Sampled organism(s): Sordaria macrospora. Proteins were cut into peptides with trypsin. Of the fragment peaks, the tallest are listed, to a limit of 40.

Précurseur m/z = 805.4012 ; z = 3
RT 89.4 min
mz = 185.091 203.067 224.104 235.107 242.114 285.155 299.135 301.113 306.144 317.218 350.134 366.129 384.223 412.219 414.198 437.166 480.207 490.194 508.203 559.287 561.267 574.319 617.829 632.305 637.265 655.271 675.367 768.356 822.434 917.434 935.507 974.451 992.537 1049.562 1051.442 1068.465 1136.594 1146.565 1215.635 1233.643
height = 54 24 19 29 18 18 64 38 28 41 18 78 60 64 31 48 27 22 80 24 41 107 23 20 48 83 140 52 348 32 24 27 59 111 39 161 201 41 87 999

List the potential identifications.
SDYAAFIENGIPSGGIFTGAEGIK, probability 99%

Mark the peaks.
317.218 = y3, 574.319 = y6, 675.367 = y7, 822.434 = y8, 992.537 = y10, 1049.562 = y11, 1136.594 = y12, 1233.643 = y13, 203.067 = b2, 366.129 = b3, 437.166 = b4, 508.203 = b5, 655.271 = b6, 768.356 = b7, 1068.465 = b10, 1215.635 = y13-H2O, 490.194 = b5-H2O, 637.265 = b6-H2O, 1051.442 = b10-NH3, 480.207 = a5, 185.091 = internal-PS, 224.104 = internal-PSG-H2O, 235.107 = internal-YA, 242.114 = internal-PSG, 285.155 = internal-NGI, 299.135 = internal-PSGG, 301.113 = internal-ENG, 306.144 = internal-YAA, 350.134 = internal-DYA, 412.219 = internal-PSGGI, 414.198 = internal-IENG, 559.287 = internal-PSGGIF

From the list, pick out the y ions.
y3, y6, y7, y8, y10, y11, y12 and y13.

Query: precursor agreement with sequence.
The error is +0.7 ppm, given a calculated m/z of 805.4007.

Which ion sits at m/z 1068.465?
m/z 1068.465 is labelled b10, which refers to the first 10 residues (SDYAAFIENG), charge 1+.

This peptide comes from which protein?
Peptide hydrolase (SMACR_01180, A0A8S8ZSW9), residues 386 to 409.